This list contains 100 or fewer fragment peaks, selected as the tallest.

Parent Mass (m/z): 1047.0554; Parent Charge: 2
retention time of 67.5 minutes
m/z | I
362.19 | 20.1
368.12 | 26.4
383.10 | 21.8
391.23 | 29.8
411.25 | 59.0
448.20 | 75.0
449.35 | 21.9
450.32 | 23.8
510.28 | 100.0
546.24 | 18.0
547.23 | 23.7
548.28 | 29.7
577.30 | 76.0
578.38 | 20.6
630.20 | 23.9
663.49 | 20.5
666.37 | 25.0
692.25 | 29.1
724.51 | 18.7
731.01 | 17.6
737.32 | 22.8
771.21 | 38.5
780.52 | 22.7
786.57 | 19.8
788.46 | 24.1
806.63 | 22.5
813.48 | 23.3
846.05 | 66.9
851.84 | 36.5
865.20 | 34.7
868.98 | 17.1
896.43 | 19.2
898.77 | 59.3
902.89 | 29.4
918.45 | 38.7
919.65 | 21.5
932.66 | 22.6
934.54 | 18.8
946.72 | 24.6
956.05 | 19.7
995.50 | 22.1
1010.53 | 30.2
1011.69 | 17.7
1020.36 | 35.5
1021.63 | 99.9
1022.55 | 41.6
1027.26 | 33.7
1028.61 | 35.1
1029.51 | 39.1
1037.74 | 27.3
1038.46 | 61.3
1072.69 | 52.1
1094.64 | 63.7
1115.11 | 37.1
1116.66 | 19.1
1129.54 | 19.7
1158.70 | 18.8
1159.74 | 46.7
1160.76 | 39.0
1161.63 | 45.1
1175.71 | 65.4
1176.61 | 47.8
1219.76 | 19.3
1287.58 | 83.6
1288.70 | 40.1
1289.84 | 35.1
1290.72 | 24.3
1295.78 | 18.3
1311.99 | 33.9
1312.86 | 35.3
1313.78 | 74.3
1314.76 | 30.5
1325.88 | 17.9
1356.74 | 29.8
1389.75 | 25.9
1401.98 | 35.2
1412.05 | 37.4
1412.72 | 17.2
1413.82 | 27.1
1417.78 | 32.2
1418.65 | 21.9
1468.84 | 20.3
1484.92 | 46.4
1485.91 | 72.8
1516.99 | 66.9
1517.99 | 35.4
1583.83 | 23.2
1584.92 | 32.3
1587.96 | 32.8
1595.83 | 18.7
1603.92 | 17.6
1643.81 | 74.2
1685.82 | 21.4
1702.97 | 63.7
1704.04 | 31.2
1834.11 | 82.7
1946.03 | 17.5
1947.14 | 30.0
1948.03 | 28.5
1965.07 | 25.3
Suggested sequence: [-17.0265]-QADIVVGAAGRPGLIDADMIK
Match probability: 0.99
PTMs: cyclisation to pyroglutamate on the N-terminus; Elemental formula: C91H153N25O29S; Calculated mass: 2092.0987 Da; Error: -1.2 ppm; Matched intensity: 40%; Bond coverage: 15 of 20; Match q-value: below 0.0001; Precursor neutral mass: 2092.096 Da; Residues the ladder does not order: Q1-A2, A9-R11, P12-G13
Assignments:
  391.23 y3
  411.25 b4
  510.28 b5
  577.30 y5
  578.38 y5 iso1
  666.37 b7
  737.32 b8
  780.52 a9
  788.46 y7-NH3
  898.77 y18 2+
  918.45 y8
  919.65 y8 iso1
  956.05 y19 2+
  1021.63 b11
  1022.55 b11 iso1
  1038.46 precursor-H2O 2+
  1072.69 y10
  1158.70 b13-NH3
  1175.71 b13
  1176.61 b13 iso1
  1356.74 y13
  1401.98 b15
  1484.92 y15
  1516.99 b16
  1517.99 b16 iso1
  1583.83 y16
  1587.96 b17
  1702.97 b18
  1704.04 b18 iso1
  1834.11 b19
  1947.14 b20
  1948.03 b20 iso1

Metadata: In terms of species, the sample is from Cutibacterium granulosum DSM 20700. Proteins were subjected to digestion with trypsin. Fragmentation: CID; instrument: Orbitrap Fusion Lumos. Fragments were measured at unit resolution, so match them within 0.5 m/z.